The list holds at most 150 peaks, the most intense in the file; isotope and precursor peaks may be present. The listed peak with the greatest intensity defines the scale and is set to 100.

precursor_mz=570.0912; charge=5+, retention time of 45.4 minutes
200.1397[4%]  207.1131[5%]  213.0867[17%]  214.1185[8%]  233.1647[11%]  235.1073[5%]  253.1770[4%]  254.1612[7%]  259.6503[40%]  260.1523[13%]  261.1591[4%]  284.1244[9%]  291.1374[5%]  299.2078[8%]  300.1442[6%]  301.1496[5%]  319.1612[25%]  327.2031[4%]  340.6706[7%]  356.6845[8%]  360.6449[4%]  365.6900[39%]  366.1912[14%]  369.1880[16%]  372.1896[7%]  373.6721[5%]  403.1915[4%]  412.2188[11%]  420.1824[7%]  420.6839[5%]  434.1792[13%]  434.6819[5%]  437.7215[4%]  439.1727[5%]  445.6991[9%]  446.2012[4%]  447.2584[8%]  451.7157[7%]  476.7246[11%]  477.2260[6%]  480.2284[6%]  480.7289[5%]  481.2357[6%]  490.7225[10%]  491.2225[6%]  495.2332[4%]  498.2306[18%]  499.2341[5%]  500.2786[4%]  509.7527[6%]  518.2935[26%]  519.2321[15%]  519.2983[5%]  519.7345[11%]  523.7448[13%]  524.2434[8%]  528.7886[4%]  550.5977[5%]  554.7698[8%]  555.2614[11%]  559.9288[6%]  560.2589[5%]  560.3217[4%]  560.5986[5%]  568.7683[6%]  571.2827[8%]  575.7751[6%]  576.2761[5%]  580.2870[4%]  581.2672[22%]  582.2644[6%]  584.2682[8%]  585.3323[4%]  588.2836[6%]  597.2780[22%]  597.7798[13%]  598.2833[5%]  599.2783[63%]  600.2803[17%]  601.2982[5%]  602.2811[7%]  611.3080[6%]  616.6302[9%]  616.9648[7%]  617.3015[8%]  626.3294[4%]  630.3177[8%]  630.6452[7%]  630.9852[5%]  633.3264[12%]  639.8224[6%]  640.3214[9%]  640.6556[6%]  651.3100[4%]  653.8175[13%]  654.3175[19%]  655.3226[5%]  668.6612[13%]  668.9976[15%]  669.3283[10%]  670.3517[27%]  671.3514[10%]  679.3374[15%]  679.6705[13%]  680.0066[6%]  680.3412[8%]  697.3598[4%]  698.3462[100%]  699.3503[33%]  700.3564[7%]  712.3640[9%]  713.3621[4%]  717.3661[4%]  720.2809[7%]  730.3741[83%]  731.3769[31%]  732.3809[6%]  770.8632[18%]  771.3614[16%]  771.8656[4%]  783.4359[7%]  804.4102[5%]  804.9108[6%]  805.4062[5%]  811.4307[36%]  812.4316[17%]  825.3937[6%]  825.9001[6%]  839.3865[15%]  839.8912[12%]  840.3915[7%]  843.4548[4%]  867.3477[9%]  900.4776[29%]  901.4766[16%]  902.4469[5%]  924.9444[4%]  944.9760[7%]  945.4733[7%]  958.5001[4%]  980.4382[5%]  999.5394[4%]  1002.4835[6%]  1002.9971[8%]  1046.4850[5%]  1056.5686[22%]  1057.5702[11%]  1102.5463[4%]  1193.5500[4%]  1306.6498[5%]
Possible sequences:
#1 RPDETVIFSGHWDHLGVGLPDAKGDK: confident
Modifications: none
Calculated monoisotopic mass: 2845.4147 Da
Error: +1.7 ppm
Protein match: M28-family zinc peptidase (CCNA_03205, A0A0H3CE84)
Protein positions: 309-334
Organism: Caulobacter vibrioides
Measured neutral mass: 2845.420 Da
Assignments: b6 at 698.3462 | y7 at 730.3741 | b5 at 599.2783 | y5^2+ at 259.6503 | y7^2+ at 365.6900 | b7 at 811.4307 | b6 isotope at 699.3503 | y7 isotope at 731.3769 | y9 at 900.4776 | a6 at 670.3517 | y5 at 518.2935 | y3 at 319.1612 | b5-H2O at 581.2672 | y11 at 1056.5686 | b4 at 498.2306 | b13^2+ at 770.8632 | internal-PD at 213.0867 | b7 isotope at 812.4316 | b5 isotope at 600.2803 | b13^2+ isotope at 771.3614 | y9 isotope at 901.4766 | b3 at 369.1880 | b14^2+ at 839.3865 | y19^3+ at 679.3374 | b18^3+ isotope at 668.9976 | y7^2+ isotope at 366.1912 | y19^3+ isotope at 679.6705 | y5^2+ isotope at 260.1523 | b18^3+ at 668.6612 | y6 at 633.3264 | b14^2+ isotope at 839.8912 | internal-IF-CO at 233.1647 | y11 isotope at 1057.5702 | internal-PDAK at 412.2188 | b18^3+ 2nd isotope at 669.3283 | a6 isotope at 671.3514 | b16^3+ at 616.6302 | y7-H2O at 712.3640 | internal-PDA at 284.1244 | y4 at 447.2584 | internal-PDAKGD at 584.2682 | y7-H2O^2+ at 356.6845 | internal-GVG at 214.1185 | a5 at 571.2827 | y18^3+ at 630.3177 | y19^3+ 3rd isotope at 680.3412 | b16^3+ 2nd isotope at 617.3015 | y18^2+ isotope at 945.4733 | a7 at 783.4359 | b16^3+ isotope at 616.9648 | b14^2+ 2nd isotope at 840.3915 | b6 2nd isotope at 700.3564 | b2 at 254.1612 | y18^2+ at 944.9760 | b6-H2O^2+ at 340.6706 | internal-DAKG at 372.1896 | y19^3+ 2nd isotope at 680.0066 | y7 2nd isotope at 732.3809 | b14^3+ at 559.9288 | b11-H2O^2+ at 611.3080 | b18^2+ at 1002.4835 | y15^2+ isotope at 804.9108 | b5^2+ at 300.1442 | y15^2+ at 804.4102 | y17^3+ at 601.2982 | internal-FS-CO at 207.1131 | y5 isotope at 519.2983 | y15^2+ 2nd isotope at 805.4062 | b5-H2O^2+ at 291.1374 | internal-FS at 235.1073 | b4 isotope at 499.2341 | b14^3+ isotope at 560.2589 | y3-H2O at 301.1496 | internal-HWD at 439.1727 | b14^3+ 2nd isotope at 560.5986 | b13^2+ 2nd isotope at 771.8656 | y11^2+ at 528.7886 | internal-IF at 261.1591 | b8 at 958.5001 | internal-AK at 200.1397 | y12^2+ at 585.3323 | internal-LGVG at 327.2031 | y7-H2O isotope at 713.3621 | y10 at 999.5394 | y8 at 843.4548 | b10 at 1102.5463 | y10^2+ at 500.2786

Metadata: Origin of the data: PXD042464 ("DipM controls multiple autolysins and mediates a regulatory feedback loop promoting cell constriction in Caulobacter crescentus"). The sample analysed here came from Caulobacter vibrioides. Experimental condition: strain: NA1000 derivative; material: cells; extract: anti-FLAG co-immunoprecipitation after formaldehyde crosslinking. Digested with trypsin. Acquired on Q Exactive Plus with HCD.